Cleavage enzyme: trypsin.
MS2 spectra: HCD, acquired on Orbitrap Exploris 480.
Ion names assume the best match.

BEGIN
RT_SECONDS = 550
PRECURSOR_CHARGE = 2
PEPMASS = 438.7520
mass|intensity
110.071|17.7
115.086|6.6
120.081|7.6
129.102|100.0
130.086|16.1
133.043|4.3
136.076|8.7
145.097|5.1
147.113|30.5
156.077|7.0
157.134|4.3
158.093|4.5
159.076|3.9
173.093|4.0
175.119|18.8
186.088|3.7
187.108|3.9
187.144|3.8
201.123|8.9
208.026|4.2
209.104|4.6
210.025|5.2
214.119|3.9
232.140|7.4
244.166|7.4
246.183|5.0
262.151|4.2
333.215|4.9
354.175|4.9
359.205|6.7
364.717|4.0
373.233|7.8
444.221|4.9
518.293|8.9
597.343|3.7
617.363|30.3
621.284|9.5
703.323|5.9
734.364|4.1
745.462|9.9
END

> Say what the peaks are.
147.113 = y1 | 246.183 = y2 | 333.215 = y3 | 518.293 = y5 | 617.363 = y6 | 745.462 = y7 | 373.233 = y7++ | 359.205 = b3 | 129.102 = y1-H2O | 130.086 = y1-NH3 | 364.717 = y7-NH3++

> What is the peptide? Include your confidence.
MKVNASVK
Probability: 0.99
Could also be: none close

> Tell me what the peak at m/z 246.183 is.
m/z 246.183 is y2: the last 2 residues (VK), charge 1+.

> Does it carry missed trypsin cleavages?
1 skipped, after K2.